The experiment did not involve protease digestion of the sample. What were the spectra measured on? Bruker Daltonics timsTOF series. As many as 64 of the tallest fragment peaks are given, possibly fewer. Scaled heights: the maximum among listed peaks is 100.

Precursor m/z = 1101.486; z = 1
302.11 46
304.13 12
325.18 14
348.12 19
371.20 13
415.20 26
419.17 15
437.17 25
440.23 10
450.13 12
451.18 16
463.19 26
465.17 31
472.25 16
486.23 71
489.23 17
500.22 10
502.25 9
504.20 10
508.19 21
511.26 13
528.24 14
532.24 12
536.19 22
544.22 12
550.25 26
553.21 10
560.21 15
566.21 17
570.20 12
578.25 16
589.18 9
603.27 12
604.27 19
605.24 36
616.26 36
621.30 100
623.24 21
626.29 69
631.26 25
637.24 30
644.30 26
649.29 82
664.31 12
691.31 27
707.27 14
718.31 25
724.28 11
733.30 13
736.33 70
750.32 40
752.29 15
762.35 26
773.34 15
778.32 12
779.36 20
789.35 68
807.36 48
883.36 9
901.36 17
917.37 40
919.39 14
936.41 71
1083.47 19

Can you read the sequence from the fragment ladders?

From precursor m/z 1101.486 and charge 1+, the neutral mass comes to 1100.479 Da.

b ions: N-terminus first, starting mass one proton (1.007):
b? 371.20: +370.19 = a stretch that the mass alone does not identify
b? 486.23: +115.03 = D
b? 649.29: +163.06 = Y
b? 736.33: +87.04 = S
b? 807.36: +71.03 = A
b? 936.41: +129.05 = E
MH+ minus water minus the last b ion: 147.07 = F

Partial sequence: (370.19 Da)DYSAEF.

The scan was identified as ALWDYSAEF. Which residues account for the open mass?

370.19: ALW, 370.200 by calculation
Its calculated mass is 1100.481 Da, and the precursor gives 1100.479.

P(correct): 99%
What each peak is: 616.26 y5, 917.37 y7, 371.20 b3, 486.23 b4, 649.29 b5, 736.33 b6, 807.36 b7, 936.41 b8, 718.31 b6-H2O, 789.35 b7-H2O, 621.30 a5, 779.36 a7, 1083.47 precursor-H2O, 415.20 internal LWD, 437.17 internal DYSA, 451.18 internal YSAE, 465.17 internal WDY